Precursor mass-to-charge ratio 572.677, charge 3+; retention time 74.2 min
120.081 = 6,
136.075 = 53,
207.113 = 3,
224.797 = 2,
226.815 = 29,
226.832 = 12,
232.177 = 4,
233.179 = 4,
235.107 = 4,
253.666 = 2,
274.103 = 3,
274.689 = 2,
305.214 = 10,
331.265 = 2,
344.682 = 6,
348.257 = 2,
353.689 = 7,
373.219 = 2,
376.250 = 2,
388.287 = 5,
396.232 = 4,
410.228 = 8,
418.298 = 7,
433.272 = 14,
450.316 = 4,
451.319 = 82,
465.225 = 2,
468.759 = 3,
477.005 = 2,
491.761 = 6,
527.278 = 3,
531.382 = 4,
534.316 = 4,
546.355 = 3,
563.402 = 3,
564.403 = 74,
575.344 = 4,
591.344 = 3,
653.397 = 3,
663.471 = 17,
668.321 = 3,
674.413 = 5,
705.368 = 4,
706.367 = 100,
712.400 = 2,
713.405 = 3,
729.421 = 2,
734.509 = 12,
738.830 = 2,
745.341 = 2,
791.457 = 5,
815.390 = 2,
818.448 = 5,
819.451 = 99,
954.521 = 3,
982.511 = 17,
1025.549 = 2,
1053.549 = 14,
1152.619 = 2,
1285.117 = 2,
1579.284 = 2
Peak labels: 706.367 (b4); 819.451 (b5); 451.319 (y1); 564.403 (y2); 136.075 (imm(Y)); 663.471 (y3); 982.511 (b6); 1053.549 (b7); 433.272 (b1); 734.509 (y4); 305.214 (cleaved tag); 791.457 (a5); 235.107 (internal-YA); 534.316 (b2); 274.103 (internal-TGD); 954.521 (a6); 591.344 (b3); 207.113 (internal-YA-CO); 1152.619 (b8); 1025.549 (a7)
Match: [+304.2071]-QTGDLYAVLK[+304.2071] (99%)
Calculated mass: 1715.0115 Da
Matched intensity: 75%
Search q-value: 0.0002
Measured neutral mass: 1715.009 Da

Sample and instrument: The protein sample was treated with trypsin for digestion. The peptides were measured on Orbitrap Fusion Lumos.